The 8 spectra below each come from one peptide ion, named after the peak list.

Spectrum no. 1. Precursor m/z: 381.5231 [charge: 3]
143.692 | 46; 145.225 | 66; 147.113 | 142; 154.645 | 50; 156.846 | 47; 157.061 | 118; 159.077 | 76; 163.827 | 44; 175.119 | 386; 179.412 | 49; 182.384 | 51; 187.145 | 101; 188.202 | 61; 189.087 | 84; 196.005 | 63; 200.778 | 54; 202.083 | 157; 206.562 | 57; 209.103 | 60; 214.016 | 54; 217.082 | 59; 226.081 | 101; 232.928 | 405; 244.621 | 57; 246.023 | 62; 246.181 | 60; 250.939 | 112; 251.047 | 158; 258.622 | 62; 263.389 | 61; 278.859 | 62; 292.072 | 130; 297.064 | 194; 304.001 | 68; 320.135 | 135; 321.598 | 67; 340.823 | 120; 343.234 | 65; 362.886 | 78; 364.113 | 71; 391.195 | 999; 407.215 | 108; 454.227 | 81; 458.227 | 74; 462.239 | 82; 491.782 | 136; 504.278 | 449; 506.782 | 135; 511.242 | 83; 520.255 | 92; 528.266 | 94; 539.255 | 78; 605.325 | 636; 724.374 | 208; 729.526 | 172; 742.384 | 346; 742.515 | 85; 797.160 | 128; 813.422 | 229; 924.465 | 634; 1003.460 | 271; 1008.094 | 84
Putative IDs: {"SNQAHTLSER": "99%"}
Annotated peaks:
- 175.12: y1
- 391.20: y3
- 504.28: y4
- 605.33: y5
- 742.38: y6
- 813.42: y7
- 407.22: y7 2+
- 528.27: y9 2+
- 202.08: b2
- 724.37: y6-H2O
- 462.24: y8-H2O 2+
- 189.09: internal SE-CO
- 209.10: internal AH
- 217.08: internal SE

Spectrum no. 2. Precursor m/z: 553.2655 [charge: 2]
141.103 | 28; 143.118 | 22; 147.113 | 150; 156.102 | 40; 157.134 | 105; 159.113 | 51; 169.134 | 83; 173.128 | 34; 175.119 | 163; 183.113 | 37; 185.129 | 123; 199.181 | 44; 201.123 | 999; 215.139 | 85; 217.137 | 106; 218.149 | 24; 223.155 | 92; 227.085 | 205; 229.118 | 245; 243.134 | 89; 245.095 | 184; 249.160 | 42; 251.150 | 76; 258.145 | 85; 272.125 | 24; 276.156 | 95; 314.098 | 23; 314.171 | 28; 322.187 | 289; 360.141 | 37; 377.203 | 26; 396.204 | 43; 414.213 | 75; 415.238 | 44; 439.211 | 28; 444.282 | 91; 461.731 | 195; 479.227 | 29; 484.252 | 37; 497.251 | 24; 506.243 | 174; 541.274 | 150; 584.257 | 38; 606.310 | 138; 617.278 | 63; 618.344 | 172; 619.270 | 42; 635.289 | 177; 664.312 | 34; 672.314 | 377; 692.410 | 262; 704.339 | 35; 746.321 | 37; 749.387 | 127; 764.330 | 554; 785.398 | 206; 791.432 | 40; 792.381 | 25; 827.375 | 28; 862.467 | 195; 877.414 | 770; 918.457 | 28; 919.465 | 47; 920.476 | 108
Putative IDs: {"DIIEETEEK": "99%"}
Annotated peaks:
- 147.11: y1
- 276.16: y2
- 506.24: y4
- 635.29: y5
- 764.33: y6
- 877.41: y7
- 439.21: y7 2+
- 229.12: b2
- 258.15: y2-H2O
- 617.28: y5-H2O
- 746.32: y6-H2O
- 201.12: a2
- 215.14: internal IE-CO
- 243.13: internal IE
- 360.14: internal EET

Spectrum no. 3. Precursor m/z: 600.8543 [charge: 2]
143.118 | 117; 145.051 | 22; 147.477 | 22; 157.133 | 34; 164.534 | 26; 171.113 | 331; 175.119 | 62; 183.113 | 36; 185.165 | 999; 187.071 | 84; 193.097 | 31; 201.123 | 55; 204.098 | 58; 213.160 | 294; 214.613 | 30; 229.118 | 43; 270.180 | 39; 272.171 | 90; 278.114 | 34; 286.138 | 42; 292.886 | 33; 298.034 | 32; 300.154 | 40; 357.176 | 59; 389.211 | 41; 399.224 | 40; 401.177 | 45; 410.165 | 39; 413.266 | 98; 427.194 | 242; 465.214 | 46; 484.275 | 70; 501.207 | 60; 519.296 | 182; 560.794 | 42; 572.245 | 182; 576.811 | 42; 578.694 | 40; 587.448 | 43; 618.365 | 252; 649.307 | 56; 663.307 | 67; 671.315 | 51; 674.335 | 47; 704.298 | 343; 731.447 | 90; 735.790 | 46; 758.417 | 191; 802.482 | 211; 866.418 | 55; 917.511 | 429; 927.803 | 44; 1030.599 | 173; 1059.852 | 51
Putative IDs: {"VALDALVLQMK": "99%"}
Annotated peaks:
- 519.30: y4
- 618.37: y5
- 731.45: y6
- 802.48: y7
- 917.51: y8
- 1030.60: y9
- 171.11: b2
- 399.22: b4
- 143.12: a2
- 300.15: internal ALD

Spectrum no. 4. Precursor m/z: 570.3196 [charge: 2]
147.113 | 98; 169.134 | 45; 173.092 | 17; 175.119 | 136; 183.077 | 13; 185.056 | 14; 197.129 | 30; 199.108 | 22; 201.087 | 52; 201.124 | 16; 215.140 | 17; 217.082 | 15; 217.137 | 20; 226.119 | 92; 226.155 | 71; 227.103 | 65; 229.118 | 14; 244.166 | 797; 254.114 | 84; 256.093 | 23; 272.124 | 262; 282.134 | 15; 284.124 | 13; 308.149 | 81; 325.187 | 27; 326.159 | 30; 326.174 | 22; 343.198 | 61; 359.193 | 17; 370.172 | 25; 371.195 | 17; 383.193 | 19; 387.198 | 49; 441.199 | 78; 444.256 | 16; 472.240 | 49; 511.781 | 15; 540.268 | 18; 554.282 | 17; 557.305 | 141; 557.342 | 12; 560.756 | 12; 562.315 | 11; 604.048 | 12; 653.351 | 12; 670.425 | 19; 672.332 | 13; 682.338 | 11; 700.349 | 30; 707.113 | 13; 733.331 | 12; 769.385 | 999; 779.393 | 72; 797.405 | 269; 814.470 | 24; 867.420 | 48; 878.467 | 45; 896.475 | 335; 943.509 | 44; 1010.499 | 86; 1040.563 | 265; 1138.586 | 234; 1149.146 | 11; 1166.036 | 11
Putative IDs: {"VPEVDIKDPK": "99%"}
Annotated peaks:
- 147.11: y1
- 244.17: y2
- 359.19: y3
- 814.47: y7
- 943.51: y8
- 1040.56: y9
- 197.13: b2
- 326.17: b3
- 540.27: b5
- 653.35: b6
- 896.48: b8
- 226.16: y2-H2O
- 511.78: y9-H2O 2+
- 878.47: b8-H2O
- 169.13: a2
- 441.20: internal PEVD
- 472.24: internal DIKD
- 554.28: internal PEVDI

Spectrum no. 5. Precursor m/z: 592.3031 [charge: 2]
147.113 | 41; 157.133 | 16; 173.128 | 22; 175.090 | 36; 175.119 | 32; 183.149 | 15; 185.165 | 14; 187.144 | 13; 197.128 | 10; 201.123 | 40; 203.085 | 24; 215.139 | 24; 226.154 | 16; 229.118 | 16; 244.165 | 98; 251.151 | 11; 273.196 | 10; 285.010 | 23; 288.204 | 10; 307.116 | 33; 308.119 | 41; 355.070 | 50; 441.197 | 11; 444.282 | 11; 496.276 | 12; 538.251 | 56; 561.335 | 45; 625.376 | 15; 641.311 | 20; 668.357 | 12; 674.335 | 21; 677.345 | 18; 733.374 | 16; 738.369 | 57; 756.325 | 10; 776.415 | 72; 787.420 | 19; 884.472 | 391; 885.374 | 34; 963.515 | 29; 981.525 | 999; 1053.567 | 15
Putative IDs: {"MAPPIDDLSPK": "99%"}
Annotated peaks:
- 147.11: y1
- 244.17: y2
- 444.28: y4
- 674.34: y6
- 787.42: y7
- 884.47: y8
- 981.53: y9
- 203.09: b2
- 226.15: y2-H2O
- 963.52: y9-H2O
- 175.09: a2
- 173.13: internal LS-CO
- 201.12: internal LS
- 229.12: internal ID
- 441.20: internal PIDD
- 538.25: internal PPIDD
- 641.31: internal PIDDLS

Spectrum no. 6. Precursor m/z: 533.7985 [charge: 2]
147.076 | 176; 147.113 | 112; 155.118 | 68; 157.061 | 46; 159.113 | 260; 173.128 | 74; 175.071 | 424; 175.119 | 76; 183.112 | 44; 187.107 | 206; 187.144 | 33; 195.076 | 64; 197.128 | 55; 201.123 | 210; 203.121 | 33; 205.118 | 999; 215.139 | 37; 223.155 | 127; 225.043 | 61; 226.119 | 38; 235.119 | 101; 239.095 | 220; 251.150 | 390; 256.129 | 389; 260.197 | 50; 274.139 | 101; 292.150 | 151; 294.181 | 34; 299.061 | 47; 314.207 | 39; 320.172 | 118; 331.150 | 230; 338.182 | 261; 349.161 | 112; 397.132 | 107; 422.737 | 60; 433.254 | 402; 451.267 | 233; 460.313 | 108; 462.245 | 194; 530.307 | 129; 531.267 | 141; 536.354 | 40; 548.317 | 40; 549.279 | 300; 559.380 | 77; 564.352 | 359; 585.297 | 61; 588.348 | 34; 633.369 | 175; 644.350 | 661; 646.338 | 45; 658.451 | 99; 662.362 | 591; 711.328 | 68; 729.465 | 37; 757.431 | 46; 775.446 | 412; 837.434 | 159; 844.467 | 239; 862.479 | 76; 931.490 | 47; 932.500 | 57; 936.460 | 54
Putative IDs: {"NPHLSILSSV": "99%"}
Annotated peaks:
- 205.12: y2
- 292.15: y3
- 349.16: b3
- 462.25: b4
- 549.28: b5
- 662.36: b6
- 775.45: b7
- 862.48: b8
- 187.11: y2-H2O
- 274.14: y3-H2O
- 195.08: b2-NH3
- 331.15: b3-H2O
- 531.27: b5-H2O
- 644.35: b6-H2O
- 757.43: b7-H2O
- 844.47: b8-H2O
- 422.74: b8-H2O 2+
- 147.08: internal SS-CO
- 157.06: internal SS-H2O
- 173.13: internal LS-CO
- 175.07: internal SS
- 183.11: internal LS-H2O
- 201.12: internal LS
- 223.16: internal HL-CO
- 235.12: internal PH
- 251.15: internal HL
- 314.21: internal LSI
- 320.17: internal HLS-H2O
- 338.18: internal HLS
- 451.27: internal HLSI
- 548.32: internal PHLSI

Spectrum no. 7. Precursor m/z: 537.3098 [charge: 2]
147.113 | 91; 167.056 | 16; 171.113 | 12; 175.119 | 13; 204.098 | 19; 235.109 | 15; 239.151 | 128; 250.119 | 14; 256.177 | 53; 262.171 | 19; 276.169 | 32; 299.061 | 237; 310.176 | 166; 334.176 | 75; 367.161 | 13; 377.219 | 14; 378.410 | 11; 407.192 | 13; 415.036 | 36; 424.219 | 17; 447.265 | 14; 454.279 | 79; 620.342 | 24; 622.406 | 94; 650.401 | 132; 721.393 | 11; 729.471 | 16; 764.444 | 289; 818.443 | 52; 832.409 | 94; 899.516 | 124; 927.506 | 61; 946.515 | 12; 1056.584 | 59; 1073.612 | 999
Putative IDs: {"VRPTPVNYK": "99%"}
Annotated peaks:
- 147.11: y1
- 310.18: y2
- 424.22: y3
- 620.34: y5
- 721.39: y6
- 818.44: y7
- 256.18: b2
- 454.28: b4
- 276.17: b5 2+
- 650.40: b6
- 764.44: b7
- 927.51: b8
- 407.19: y3-NH3
- 239.15: b2-NH3
- 622.41: a6
- 899.52: a8
- 1073.61: prec

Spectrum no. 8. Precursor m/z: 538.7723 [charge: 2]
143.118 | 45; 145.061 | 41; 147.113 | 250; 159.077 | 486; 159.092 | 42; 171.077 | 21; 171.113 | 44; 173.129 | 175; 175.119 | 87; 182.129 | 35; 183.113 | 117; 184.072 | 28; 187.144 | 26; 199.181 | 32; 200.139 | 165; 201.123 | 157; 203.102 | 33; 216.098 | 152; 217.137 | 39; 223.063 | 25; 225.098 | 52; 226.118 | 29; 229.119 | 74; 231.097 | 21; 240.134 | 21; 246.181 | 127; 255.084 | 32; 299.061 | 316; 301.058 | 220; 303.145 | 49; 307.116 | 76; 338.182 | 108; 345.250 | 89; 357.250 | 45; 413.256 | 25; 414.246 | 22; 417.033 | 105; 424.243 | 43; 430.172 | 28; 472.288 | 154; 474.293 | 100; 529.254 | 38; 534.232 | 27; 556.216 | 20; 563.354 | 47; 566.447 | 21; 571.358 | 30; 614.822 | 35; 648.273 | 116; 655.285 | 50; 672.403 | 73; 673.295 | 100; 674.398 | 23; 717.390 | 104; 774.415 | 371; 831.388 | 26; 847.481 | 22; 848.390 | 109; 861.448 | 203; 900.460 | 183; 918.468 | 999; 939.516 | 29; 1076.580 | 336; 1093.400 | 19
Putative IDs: {"SAGSGGWEVVK": "99%"}
Annotated peaks:
- 147.11: y1
- 246.18: y2
- 345.25: y3
- 474.29: y4
- 717.39: y6
- 774.42: y7
- 861.45: y8
- 918.47: y9
- 159.08: b2
- 216.10: b3
- 900.46: y9-H2O
- 145.06: internal GS
- 201.12: internal EV-CO
- 229.12: internal EV
- 430.17: internal GGWE
- 159.09: immonium W

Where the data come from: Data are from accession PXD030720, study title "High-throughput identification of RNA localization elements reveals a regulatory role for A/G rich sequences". Sample: Mus musculus. The study identifies RNA sequence elements in mouse 3′ UTRs that direct transcripts to neurites, using a massively parallel reporter assay in neuronal cell lines. Proteins binding the identified localization elements were found by pull-down with desthiobiotinylated RNA probes from lysates of differentiated CAD or N2a cells, followed by LC-MS/MS. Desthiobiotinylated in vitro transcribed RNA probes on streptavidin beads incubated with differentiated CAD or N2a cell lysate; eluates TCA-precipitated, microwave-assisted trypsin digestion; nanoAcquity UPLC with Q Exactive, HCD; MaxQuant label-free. Protein digestion was performed with trypsin. Instrument: Q Exactive HF. Processing: isotope clusters collapsed and converted to charge 1; other peaks left as measured.